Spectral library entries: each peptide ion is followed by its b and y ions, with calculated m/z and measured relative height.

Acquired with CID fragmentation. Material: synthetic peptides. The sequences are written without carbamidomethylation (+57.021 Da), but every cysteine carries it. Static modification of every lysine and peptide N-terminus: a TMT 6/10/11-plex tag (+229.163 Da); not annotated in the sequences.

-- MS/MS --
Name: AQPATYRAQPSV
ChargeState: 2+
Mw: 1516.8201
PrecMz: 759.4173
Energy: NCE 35
m/z  rel. int.  Annotation
1089.569  1000  y10
429.266  450  b2
609.317  410  y11++
700.878  270  b11++
301.207  250  b1
1217.627  230  y11
698.403  150  b5
509.288  140  b7++
861.467  140  b6
657.368  120  y6
597.356  100  b4
1216.664  100  b9
302.171  90  y3
544.806  80  b8++
430.230  70  y4
820.431  70  y7
921.479  60  y8
992.516  50  y9
545.288  30  y10++
1088.605  30  b8
501.267  20  y5
526.319  20  b3
1017.568  20  b7

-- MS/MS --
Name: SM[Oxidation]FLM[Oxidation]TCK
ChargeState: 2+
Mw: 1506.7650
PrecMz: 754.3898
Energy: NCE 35
m/z  rel. int.  Annotation
724.390  1000  b4
637.354  610  y3
536.306  490  y2
784.389  310  y4
1044.542  300  y6
317.202  280  b1
376.276  250  y1
611.306  250  b3
897.474  210  y5
871.426  200  b5
464.238  160  b2
1132.504  140  b7
972.473  90  b6
1191.577  90  y7
449.240  20  y5++
392.698  10  y4++

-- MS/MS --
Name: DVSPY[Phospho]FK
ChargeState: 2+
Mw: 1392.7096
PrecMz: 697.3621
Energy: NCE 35
m/z  rel. int.  Annotation
863.427  1000  y4
531.298  770  b3
950.459  520  y5
444.266  390  b2
345.197  300  b1
1049.527  130  y6
376.276  100  y1
523.344  30  y2
766.374  30  y3
1018.448  30  b6
432.217  20  y4++
475.733  10  y5++
628.350  10  b4
871.380  10  b5

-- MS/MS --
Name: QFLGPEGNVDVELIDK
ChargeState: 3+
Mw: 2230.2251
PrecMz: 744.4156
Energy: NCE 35
m/z  rel. int.  Annotation
717.471  1000  y4
491.303  714  y2
604.387  472  y3
376.276  439  y1
675.403  220  b4
730.396  187  y11++
618.381  176  b3
505.297  154  b2
473.295  143  y6++
846.513  143  y5
778.922  132  y12++
1330.742  110  y10
863.975  99  y14++
807.433  88  y13++
772.456  66  b5
901.498  66  b6
1060.609  66  y7
1171.631  66  b9
358.229  55  b1
665.874  55  y10++
937.509  55  y15++
945.582  55  y6
359.239  44  y4++
530.808  44  y7++
580.342  44  y8++
637.364  44  y9++
423.760  33  y5++
958.520  33  b7
1072.562  33  b8
1385.726  33  b11
1286.658  22  b10
1159.677  11  y8
1514.769  11  b12

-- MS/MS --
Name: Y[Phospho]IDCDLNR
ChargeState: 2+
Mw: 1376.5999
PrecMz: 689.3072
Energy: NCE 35
m/z  rel. int.  Annotation
701.311  1000  b3
976.368  860  b5
677.304  760  y5
402.246  710  y3
1203.495  160  b7
1089.453  130  b6
473.200  120  b1
586.284  100  b2
905.415  90  y7
517.273  60  y4
861.342  50  b4
289.162  30  y2
792.331  30  y6

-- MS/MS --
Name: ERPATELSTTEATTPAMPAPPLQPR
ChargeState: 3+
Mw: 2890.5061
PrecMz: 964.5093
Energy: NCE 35
m/z  rel. int.  Annotation
875.510  1000  y8
1174.640  850  y11
1009.009  780  b17++
859.444  700  b14++
943.489  510  b16++
758.396  350  b12++
808.920  320  b13++
722.878  260  b11++
1093.054  240  b19++
707.420  230  y6
1006.550  100  y9
1275.688  100  y12
1310.678  100  b23++
1717.881  90  b14
587.824  80  y11++
354.214  70  y6++
1376.735  60  y13
658.356  50  b10++
724.390  40  y14++
778.457  40  y7
913.494  40  b6
1077.587  40  y10
1246.649  40  b22++
1515.785  40  b12
610.367  30  y5
638.348  30  y12++
907.970  30  b15++
933.475  30  y18++
1057.536  30  b18++
1444.748  30  b11
1447.773  30  y14
438.259  20  y8++
503.779  20  y9++
607.833  20  b9++
788.911  20  y15++
889.959  20  y17++
1026.578  20  b7
1214.658  20  b9
1315.706  20  b10
1616.833  20  b13
359.213  10  b1
400.230  10  y3
457.251  10  b6++
513.314  10  y4
1113.610  10  b8
1141.580  10  b20++

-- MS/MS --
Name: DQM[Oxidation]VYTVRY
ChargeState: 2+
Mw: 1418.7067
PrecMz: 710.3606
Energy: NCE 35
m/z  rel. int.  Annotation
620.291  1000  b3
345.197  559  b1
1075.524  273  y8
882.423  156  b5
473.256  143  b2
719.360  130  b4
538.298  104  y4
983.471  104  b6
437.251  91  y3
1082.539  91  b7
800.430  78  y6
338.182  52  y2
474.236  39  y7++
947.466  39  y7

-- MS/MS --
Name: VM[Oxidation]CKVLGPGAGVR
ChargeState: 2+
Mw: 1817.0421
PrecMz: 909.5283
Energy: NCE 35
m/z  rel. int.  Annotation
613.342  1000  y7
726.426  761  y8
745.413  522  y12++
1205.715  522  b6
329.239  478  b1
825.494  478  y9
556.320  373  y6
1643.938  373  b12
671.895  328  y11++
1489.818  299  y12
822.472  284  b12++
1092.631  284  b5
1262.736  239  b7
993.563  224  b4
744.428  194  b10++
402.246  179  y4
1342.783  179  y11
603.361  149  b6++
1182.752  134  y10
591.880  119  y10++
476.274  104  b2
1487.848  104  b10
307.174  90  y7++
636.305  75  b3
772.938  75  b11++
331.209  60  y3
680.398  60  b8++
1416.811  60  b9
459.267  45  y5
708.909  45  b9++
1544.869  45  b11
413.251  15  y9++